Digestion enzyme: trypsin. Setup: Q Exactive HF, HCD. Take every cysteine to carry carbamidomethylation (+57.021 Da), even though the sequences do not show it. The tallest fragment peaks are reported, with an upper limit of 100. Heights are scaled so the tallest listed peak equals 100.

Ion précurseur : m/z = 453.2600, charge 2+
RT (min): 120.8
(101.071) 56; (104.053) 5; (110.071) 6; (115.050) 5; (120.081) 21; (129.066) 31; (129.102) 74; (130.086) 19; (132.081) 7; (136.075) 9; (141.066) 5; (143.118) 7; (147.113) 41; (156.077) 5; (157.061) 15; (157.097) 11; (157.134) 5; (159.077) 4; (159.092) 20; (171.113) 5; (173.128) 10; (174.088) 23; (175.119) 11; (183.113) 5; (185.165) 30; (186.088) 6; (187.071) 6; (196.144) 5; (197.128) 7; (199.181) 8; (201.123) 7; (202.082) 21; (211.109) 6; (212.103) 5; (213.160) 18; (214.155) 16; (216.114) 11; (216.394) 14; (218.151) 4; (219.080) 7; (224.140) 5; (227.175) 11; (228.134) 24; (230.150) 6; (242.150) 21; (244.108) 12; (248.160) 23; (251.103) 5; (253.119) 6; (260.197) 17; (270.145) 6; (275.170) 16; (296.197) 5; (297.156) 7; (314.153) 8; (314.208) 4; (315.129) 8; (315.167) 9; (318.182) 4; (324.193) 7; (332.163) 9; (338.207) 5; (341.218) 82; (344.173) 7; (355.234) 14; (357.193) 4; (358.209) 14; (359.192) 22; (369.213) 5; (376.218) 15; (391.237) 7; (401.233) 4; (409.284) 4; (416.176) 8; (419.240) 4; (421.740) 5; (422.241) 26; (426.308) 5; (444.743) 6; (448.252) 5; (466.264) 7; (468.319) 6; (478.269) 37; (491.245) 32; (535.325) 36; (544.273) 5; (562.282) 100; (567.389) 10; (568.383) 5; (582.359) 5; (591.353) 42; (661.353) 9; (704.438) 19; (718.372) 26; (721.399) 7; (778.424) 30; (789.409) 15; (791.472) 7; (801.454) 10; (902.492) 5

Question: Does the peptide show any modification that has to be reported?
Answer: No modification to report.

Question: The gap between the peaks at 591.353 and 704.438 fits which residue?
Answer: They sit 113.085 apart, and that matches leucine or isoleucine (L/I) (residue mass 113.084).

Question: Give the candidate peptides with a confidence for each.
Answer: NSLISMLK - 99%

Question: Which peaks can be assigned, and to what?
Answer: y1 at 147.113 | y2 at 260.197 | y3 at 391.237 | y4 at 478.269 | y5 at 591.353 | y6 at 704.438 | y7 at 791.472 | b2 at 202.082 | b3 at 315.167 | y1-H2O at 129.102 | y1-NH3 at 130.086 | b3-H2O at 297.156 | a2 at 174.088 | p-NH3²⁺ at 444.743 | imm. M at 104.053
Probable second peptide in the scan: IVQLLAGVADQTK [z=3] - b2 at 213.160 | y2 at 248.160 | b3 at 341.218 | y3 at 376.218 | y4 at 491.245 | y5 at 562.282 | b5 at 567.389 | y6 at 661.353 | y7 at 718.372 | y8 at 789.409 | y9 at 902.492